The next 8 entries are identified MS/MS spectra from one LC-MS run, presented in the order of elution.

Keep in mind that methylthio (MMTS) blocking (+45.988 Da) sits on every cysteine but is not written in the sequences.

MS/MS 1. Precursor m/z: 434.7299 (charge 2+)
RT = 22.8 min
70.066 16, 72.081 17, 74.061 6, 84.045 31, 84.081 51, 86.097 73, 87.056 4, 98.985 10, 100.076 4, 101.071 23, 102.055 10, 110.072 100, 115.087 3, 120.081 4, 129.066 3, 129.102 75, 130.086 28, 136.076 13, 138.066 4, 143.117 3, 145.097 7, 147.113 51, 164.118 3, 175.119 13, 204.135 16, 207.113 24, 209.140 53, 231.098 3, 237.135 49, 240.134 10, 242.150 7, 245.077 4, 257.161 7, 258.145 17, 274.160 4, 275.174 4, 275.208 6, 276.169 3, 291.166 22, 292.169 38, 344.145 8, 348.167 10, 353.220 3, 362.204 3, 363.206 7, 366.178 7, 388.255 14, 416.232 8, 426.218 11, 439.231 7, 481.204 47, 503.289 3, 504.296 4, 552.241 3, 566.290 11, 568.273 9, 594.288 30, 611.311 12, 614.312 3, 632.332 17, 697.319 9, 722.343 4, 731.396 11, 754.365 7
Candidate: HVEDLQK - very high
Monoisotopic mass: 867.4450 Da
Share of listed intensity explained: 73%
Protein: Altered inheritance of mitochondria protein 9, mitochondrial (AIM9, P40053)
Species: Saccharomyces cerevisiae
Order taken from the database: none
What each peak is:
- 110.072: imm H
- 129.102: y1-H2O
- 86.097: imm L/I
- 209.140: a2
- 84.081: imm K-NH3
- 147.113: y1
- 237.135: b2
- 481.204: b4
- 84.045: imm E-H2O
- 594.288: b5
- 130.086: y1-NH3
- 101.071: imm Q
- 258.145: y2-NH3
- 632.332: y5
- 72.081: imm V
- 388.255: y3
- 566.290: a5
- 426.218: parent-NH3(2+)
- 731.396: y6
- 348.167: b3-H2O
- 102.055: imm E
- 344.145: int VED
- 366.178: b3
- 242.150: int LQ
- 257.161: y2-H2O
- 245.077: int ED
- 275.174: y2
- 722.343: b6
- 503.289: y4
- 614.312: y5-H2O

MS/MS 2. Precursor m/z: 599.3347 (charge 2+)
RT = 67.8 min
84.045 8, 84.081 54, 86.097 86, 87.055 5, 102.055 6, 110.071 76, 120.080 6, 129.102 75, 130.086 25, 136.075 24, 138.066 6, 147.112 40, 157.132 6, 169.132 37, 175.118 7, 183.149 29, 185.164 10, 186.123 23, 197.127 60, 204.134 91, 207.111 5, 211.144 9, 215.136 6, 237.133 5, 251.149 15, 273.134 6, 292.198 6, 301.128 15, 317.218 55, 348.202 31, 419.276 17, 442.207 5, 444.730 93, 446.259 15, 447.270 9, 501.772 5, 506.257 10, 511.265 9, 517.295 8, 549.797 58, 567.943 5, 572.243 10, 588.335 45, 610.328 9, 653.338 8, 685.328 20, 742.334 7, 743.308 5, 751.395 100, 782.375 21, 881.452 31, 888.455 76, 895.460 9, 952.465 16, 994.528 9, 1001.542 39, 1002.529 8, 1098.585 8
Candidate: VPLHYAAELGK - very high
Monoisotopic mass: 1196.6554 Da
Share of listed intensity explained: 88%
Protein: Phosphate system positive regulatory protein PHO81 (PHO81, P17442)
Species: Saccharomyces cerevisiae
Order taken from the database: none
What each peak is:
- 751.395: y7
- 444.730: y8(2+)
- 204.134: y2
- 86.097: imm L/I
- 110.071: imm H
- 888.455: y8
- 129.102: y1-H2O
- 197.127: b2
- 549.797: y10(2+)
- 317.218: y3
- 84.081: imm K-NH3
- 588.335: y6
- 147.112: y1
- 1001.542: y9
- 169.132: a2
- 881.452: b8
- 348.202: int PLH
- 183.149: int PL-CO
- 130.086: y1-NH3
- 136.075: imm Y
- 186.123: y2-H2O
- 419.276: a4
- 301.128: int HY
- 446.259: y4
- 251.149: int LH
- 447.270: b4
- 610.328: b5
- 511.265: int PLHY
- 994.528: b9
- 211.144: int PL
- 653.338: int PLHYAA
- 517.295: y5
- 84.045: imm E-H2O
- 1098.585: y10
- 273.134: int HY-CO
- 102.055: imm E
- 292.198: b3-H2O

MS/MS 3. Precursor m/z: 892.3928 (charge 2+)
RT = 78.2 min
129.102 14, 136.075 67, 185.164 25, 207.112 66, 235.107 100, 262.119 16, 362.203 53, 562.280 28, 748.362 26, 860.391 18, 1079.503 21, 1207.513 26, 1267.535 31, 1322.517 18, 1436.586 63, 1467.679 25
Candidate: YAINDNSEEWAESQK - high
Monoisotopic mass: 1782.7697 Da
Share of listed intensity explained: 74%
Protein: RNA cytidine acetyltransferase (KRE33, P53914)
Species: Saccharomyces cerevisiae
Order taken from the database: Y1-A2, N4-D5, N6-E9, A11-E12, S13-K15
What each peak is:
- 235.107: b2
- 136.075: imm Y
- 207.112: a2
- 1436.586: y12
- 362.203: y3
- 562.280: y5
- 748.362: y6
- 1207.513: y10
- 129.102: y1-H2O

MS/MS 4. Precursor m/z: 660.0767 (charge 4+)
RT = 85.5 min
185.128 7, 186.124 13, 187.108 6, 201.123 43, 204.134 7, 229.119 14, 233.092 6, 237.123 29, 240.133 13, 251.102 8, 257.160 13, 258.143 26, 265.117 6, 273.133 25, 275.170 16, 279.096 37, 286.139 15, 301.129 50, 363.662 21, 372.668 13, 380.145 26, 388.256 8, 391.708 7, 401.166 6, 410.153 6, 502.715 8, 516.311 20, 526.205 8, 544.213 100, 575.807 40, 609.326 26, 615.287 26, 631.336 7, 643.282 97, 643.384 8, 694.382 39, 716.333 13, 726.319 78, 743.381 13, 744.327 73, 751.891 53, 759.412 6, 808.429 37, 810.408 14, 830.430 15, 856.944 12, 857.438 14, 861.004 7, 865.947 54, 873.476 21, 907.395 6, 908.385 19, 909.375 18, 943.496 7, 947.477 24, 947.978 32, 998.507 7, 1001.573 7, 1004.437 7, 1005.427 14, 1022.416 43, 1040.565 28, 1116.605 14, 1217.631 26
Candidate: HYAGDVTYDIDGITDKNKDQLQK - very high
Monoisotopic mass: 2636.2718 Da
Share of listed intensity explained: 82%
Protein: Myosin-5 (MYO5, Q04439)
Species: Saccharomyces cerevisiae
Order taken from the database: H1-Y2, A3-D5, G12-I13, N17-K18, Q22-K23
What each peak is:
- 544.213: b5
- 643.282: b6
- 726.319: b7-H2O
- 744.327: b7
- 865.947: y15(2+)
- 751.891: y13(2+)
- 301.129: b2
- 1022.416: b9
- 201.123: int VT
- 694.382: y12(2+)
- 279.096: int YD
- 808.429: y14(2+)
- 947.978: y16(2+) 13C
- 237.123: int TY-CO
- 615.287: a6
- 1217.631: y10
- 380.145: int TYD
- 609.326: y10(2+)
- 258.143: y2-NH3
- 273.133: a2
- 947.477: y16(2+)
- 363.662: b7-H2O(2+)
- 873.476: y7
- 516.311: y4
- 275.170: y2
- 286.139: int IDG
- 229.119: int DI
- 857.438: y15-NH3(2+)
- 1116.605: y9
- 743.381: y13-NH3(2+)
- 372.668: b7(2+)
- 716.333: a7
- 257.160: y2-H2O
- 856.944: y15-H2O(2+)
- 388.256: y3
- 526.205: b5-H2O
- 251.102: int YD-CO
- 1001.573: y8
- 631.336: y5
- 265.117: int TY
- 401.166: int DIDG
- 907.395: b8

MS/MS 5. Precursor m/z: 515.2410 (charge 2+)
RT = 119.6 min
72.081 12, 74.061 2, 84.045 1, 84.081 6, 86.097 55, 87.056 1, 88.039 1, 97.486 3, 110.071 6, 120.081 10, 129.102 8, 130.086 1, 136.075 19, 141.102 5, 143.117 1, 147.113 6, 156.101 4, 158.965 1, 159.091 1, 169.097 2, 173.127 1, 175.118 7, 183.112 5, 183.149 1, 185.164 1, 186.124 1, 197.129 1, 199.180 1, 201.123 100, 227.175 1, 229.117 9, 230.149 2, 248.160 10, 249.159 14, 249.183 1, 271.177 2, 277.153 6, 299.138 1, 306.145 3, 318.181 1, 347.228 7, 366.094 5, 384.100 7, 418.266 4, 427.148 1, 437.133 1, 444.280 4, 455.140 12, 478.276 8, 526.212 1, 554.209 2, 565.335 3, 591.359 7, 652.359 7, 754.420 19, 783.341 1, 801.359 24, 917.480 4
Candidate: DICSFAVTK - very high
Monoisotopic mass: 1028.4671 Da
Share of listed intensity explained: 66%
Protein: Nucleoporin NUP188 (NUP188, P52593)
Species: Saccharomyces cerevisiae
Order taken from the database: D1-I2
What each peak is:
- 201.123: a2
- 86.097: imm L/I
- 801.359: y7
- 72.081: imm V
- 455.140: int CSFA
- 248.160: y2
- 120.081: imm F
- 229.117: b2
- 129.102: y1-H2O
- 347.228: y3
- 652.359: y6
- 84.081: imm K-NH3
- 147.113: y1
- 418.266: y4
- 306.145: int SFA
- 565.335: y5
- 230.149: y2-H2O
- 74.061: imm T
- 783.341: y7-H2O
- 130.086: y1-NH3
- 88.039: a1
- 318.181: int FAV

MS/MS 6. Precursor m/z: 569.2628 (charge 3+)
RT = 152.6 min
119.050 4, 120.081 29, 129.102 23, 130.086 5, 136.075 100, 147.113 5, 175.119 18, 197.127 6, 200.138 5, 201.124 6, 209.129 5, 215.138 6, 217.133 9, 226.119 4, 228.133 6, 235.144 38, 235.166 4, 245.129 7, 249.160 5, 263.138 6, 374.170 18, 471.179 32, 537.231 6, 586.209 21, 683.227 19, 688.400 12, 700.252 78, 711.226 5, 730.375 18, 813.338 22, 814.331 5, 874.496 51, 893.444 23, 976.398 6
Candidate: LDKPFEYLNDCFR - very high
Monoisotopic mass: 1704.7640 Da
Share of listed intensity explained: 70%
Protein: E4 ubiquitin-protein ligase UFD2 (UFD2, P54860)
Species: Saccharomyces cerevisiae
Order taken from the database: L1-E6, C11-F12
What each peak is:
- 136.075: imm Y
- 700.252: y5
- 471.179: y3
- 120.081: imm F
- 893.444: b7
- 813.338: y6
- 586.209: y4
- 683.227: y5-NH3
- 730.375: b6
- 175.119: y1
- 374.170: int PFE
- 217.133: int PF-CO
- 245.129: int PF
- 537.231: int PFEY
- 976.398: y7
- 228.133: int LN
- 201.124: a2
- 200.138: int LN-CO

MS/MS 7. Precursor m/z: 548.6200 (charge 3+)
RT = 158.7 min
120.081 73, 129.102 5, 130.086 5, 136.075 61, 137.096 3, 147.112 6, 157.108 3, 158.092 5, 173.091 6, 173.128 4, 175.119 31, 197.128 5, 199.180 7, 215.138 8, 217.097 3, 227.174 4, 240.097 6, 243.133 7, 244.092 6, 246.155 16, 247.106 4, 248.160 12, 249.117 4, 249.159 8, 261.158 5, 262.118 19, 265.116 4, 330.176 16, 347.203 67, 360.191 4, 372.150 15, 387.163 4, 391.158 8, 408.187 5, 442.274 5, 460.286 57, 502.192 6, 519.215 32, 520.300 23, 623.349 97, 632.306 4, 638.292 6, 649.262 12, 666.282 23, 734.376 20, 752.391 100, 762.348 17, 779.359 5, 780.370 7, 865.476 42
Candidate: FNEQFLIEYLTAR - very high
Monoisotopic mass: 1642.8355 Da
Share of listed intensity explained: 88%
Protein: Protein ECM21 (ECM21, P38167)
Species: Saccharomyces cerevisiae
Order taken from the database: F1-N2
What each peak is:
- 752.391: y6
- 623.349: y5
- 120.081: imm F
- 347.203: y3
- 136.075: imm Y
- 460.286: y4
- 865.476: y7
- 519.215: b4
- 175.119: y1
- 666.282: b5
- 734.376: y6-H2O
- 262.118: b2
- 762.348: b6-NH3
- 246.155: y2
- 330.176: y3-NH3
- 372.150: int NEQ
- 649.262: b5-NH3
- 391.158: b3
- 215.138: int LT
- 243.133: int IE
- 199.180: int LI-CO
- 244.092: int NE
- 502.192: b4-NH3
- 173.091: int TA
- 638.292: a5
- 261.158: int FL
- 197.128: int LT-H2O
- 779.359: b6
- 158.092: y1-NH3
- 442.274: y4-H2O
- 227.174: int LI
- 157.108: y1-H2O

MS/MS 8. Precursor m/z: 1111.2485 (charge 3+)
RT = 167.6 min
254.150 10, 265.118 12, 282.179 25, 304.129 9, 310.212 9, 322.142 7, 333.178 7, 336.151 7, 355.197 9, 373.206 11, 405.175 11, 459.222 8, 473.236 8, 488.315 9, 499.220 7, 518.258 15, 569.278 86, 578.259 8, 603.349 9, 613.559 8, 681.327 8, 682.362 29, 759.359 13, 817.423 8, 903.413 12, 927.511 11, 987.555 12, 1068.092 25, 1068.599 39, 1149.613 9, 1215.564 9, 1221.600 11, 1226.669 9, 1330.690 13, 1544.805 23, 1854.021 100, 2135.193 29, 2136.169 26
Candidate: GTITYYTSFYPALPVLTLEEIQDLDKVNK - high
Monoisotopic mass: 3330.7275 Da
Share of listed intensity explained: 56%
Protein: Tricalbin-1 (TCB1, Q12466)
Species: Saccharomyces cerevisiae
Order taken from the database: G1-T4, Y5-F9, P11-L13, P14-L16, T17-L18, E19-L24, K26-K29
What each peak is:
- 1854.021: y16
- 1068.599: y19(2+) 13C
- 2135.193: y19
- 282.179: int PAL
- 1068.092: y19(2+)
- 1544.805: y13
- 518.258: b5-H2O
- 1330.690: y11
- 265.118: int TY
- 927.511: y16(2+)
- 373.206: b4
- 254.150: b3-H2O
- 488.315: y4
- 603.349: y5
- 310.212: int LPV
- 1149.613: y20(2+)
- 355.197: b4-H2O
- 681.327: b6-H2O
- 336.151: int TSF

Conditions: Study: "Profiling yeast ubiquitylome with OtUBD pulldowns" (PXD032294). The sample material stems from Saccharomyces cerevisiae. Experimental condition: material: whole cell lysate, affinity pulldown eluate; medium: YPD; time: mid-exponential phase. enzyme=trypsin. The experiment used Q Exactive as its mass spectrometer.